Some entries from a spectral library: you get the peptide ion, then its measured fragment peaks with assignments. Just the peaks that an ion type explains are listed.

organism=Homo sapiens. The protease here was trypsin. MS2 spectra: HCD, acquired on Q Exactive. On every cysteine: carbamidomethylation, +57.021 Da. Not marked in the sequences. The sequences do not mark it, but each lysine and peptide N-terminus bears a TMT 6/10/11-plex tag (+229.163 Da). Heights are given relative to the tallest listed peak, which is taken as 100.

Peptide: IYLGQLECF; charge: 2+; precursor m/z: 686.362
120.081	29	Imm-F
133.043	29	Imm-C(cam)
136.076	8	Imm-Y
158.092	1	internal-GQ-CO
166.086	12	y1
186.087	4	internal-GQ
215.139	4	internal-LE-CO
230.170	44	tag ion
243.134	6	internal-LE
249.159	2	internal-YL-CO
272.070	11	internal-EC-H2O
277.155	2	internal-YL
290.081	2	internal-EC
299.172	1	internal-LGQ
308.107	29	y2-H2O
315.259	28	a1
326.117	29	y2
343.254	51	b1
478.321	4	a2
506.318	65	b2
591.407	10	a3
619.401	46	b3
676.423	49	b4
776.487	32	a5
804.481	100	b5
889.568	10	a6
917.567	22	b6
1046.611	16	b7
How sure: 99%

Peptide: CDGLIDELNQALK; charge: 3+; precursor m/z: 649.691
201.123	3	internal-ID-CO
217.082	5	internal-DE-CO
228.134	5	internal-LN
229.118	14	internal-ID
230.170	46	tag ion
243.109	10	internal-NQ
245.077	21	internal-DE
314.146	4	internal-NQA
340.150	5	internal-IDE-H2O
356.193	2	internal-LNQ
358.161	5	internal-IDE
362.206	3	a1
376.276	86	y1
390.201	9	b1
489.360	89	y2
505.228	25	b2
560.397	51	y3
562.249	38	b3
647.338	31	a4
657.321	2	b4-H2O
670.447	3	y4-H2O
671.429	9	y4-NH3
675.333	100	b4
688.456	13	y4
760.417	5	a5
785.474	7	y5-NH3
788.417	37	b5
802.499	15	y5
885.430	2	b6-H2O
903.444	68	b6
1004.492	7	a7
1032.486	50	b7
1145.572	6	b8
1259.611	4	b9
How sure: 99%